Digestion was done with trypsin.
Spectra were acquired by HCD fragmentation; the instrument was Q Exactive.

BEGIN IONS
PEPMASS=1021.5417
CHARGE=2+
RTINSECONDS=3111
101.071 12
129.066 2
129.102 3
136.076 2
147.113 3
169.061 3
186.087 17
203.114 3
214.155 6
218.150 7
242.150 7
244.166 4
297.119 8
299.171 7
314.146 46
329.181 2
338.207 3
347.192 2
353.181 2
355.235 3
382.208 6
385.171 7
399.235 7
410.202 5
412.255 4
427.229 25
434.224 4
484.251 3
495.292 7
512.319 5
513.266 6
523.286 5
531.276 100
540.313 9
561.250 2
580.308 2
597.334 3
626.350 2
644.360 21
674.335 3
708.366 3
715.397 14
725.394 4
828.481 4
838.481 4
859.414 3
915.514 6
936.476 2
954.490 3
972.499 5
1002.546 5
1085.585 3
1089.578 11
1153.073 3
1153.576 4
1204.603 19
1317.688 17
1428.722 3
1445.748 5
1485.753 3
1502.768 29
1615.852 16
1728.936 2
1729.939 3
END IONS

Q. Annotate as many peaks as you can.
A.
- 101.07: immonium Q
- 129.10: y(1)-H2O+
- 147.11: y(1)+
- 169.06: b(2)-NH3+
- 186.09: b(2)+
- 214.16: internal QI-CO
- 218.15: y(2)+
- 242.15: internal QI
- 297.12: b(3)-NH3+
- 299.17: internal LGQ
- 314.15: b(3)+
- 329.18: y(3)-H2O+
- 347.19: y(3)+
- 355.24: internal QIL
- 385.17: internal PSEA
- 399.24: a(4)+
- 410.20: b(4)-NH3+
- 412.26: internal QILG
- 427.23: b(4)+
- 434.22: y(4)+
- 512.32: a(5)+
- 513.27: y(5)-H2O+
- 523.29: b(5)-NH3+
- 531.28: y(5)+
- 540.31: b(5)+
- 580.31: b(6)-NH3+
- 597.33: b(6)+
- 626.35: y(6)-H2O+
- 644.36: y(6)+
- 708.37: b(7)-NH3+
- 715.40: y(7)+
- 725.39: b(7)+
- 828.48: y(8)+
- 838.48: b(8)+
- 915.51: y(9)+
- 936.48: b(9)-NH3+
- 1002.55: y(10)+
- 1089.58: y(11)+
- 1204.60: y(12)+
- 1317.69: y(13)+
- 1428.72: y(14)-NH3+
- 1445.75: y(14)+
- 1485.75: y(15)-NH3+
- 1502.77: y(15)+
- 1615.85: y(16)+
- 1728.94: y(17)+
- 1729.94: y(17)+ isotope

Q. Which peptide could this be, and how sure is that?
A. GQQILGQLDSSSLALPSEAK
Confidence in the match: firm

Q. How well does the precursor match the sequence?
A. That is an error of -0.1 ppm, since the calculated m/z is 1021.5419.

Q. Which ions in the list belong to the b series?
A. b2, b3, b4, b5, b6, b7 and b8.